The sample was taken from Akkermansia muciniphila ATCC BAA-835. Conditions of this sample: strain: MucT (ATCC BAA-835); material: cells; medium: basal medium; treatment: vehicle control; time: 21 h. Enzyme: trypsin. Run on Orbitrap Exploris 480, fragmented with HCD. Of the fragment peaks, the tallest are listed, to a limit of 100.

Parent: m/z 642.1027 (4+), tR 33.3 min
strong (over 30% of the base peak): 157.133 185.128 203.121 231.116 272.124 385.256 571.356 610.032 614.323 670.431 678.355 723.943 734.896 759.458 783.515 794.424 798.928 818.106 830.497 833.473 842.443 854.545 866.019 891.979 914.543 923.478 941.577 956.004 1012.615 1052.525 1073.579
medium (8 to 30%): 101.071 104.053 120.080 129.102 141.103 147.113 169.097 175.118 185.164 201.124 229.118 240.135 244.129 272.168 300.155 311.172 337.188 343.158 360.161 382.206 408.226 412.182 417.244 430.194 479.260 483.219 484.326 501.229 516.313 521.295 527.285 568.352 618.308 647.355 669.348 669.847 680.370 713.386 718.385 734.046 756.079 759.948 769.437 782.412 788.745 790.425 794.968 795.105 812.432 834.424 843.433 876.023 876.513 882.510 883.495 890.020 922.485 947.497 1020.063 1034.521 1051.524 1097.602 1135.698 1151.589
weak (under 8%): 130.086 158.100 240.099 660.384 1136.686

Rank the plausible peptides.
IADLNKQVSQLQGEVREVASQPR
Estimated confidence: 99%

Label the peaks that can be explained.
imm(Q) 101.071, a2 157.133, y1 175.118, b2 185.128, y2 272.168, b3 300.155, y9²⁺ 521.295, b5 527.285, y11²⁺ 614.323, y12-H2O²⁺ 669.348, y12-NH3²⁺ 669.847, y12²⁺ 678.355, y18³⁺ 680.370, y19³⁺ 718.385, y13²⁺ 734.896, y20³⁺ 756.079, y14-NH3²⁺ 790.425, y21³⁺ 794.424, y14²⁺ 798.928, b15²⁺ 812.432, y22³⁺ 818.106, y15²⁺ 842.443, b8 882.510, y16²⁺ 891.979, y17-NH3²⁺ 947.497, y17²⁺ 956.004, y18²⁺ 1020.063, b10 1097.602
Probable co-eluting peptide: DGVASALVSVPLR, 2+, precursor 642.37. Ions: b3 272.124, y3 385.256, b5 430.194, y4 484.326, b6 501.229, y5 571.356, b8 713.386, y8 854.545, y9 941.577, y10 1012.615